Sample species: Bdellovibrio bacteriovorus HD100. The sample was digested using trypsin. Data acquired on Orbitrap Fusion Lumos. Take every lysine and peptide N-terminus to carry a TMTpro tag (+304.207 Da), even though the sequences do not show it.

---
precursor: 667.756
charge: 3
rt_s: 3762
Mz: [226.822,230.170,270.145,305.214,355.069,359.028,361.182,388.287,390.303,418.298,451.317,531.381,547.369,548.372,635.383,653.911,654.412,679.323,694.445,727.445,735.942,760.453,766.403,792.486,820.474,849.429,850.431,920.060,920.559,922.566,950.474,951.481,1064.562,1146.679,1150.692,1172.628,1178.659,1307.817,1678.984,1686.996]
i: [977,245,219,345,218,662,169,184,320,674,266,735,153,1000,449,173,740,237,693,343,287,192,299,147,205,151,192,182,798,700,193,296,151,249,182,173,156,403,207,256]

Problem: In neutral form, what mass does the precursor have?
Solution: 2000.246 Da; that is (m/z − 1.00728) times 3.

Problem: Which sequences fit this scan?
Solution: ILYPETKPK (prob. 99%)

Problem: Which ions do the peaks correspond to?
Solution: 451.317 (y1) | 548.372 (y2) | 1307.817 (y6) | 654.412 (y6 2+) | 735.942 (y7 2+) | 792.486 (y8 2+) | 418.298 (b1) | 531.381 (b2) | 694.445 (b3) | 727.445 (b7 2+) | 390.303 (a1) | 760.453 (PETK internal) | 305.214 (intact tag)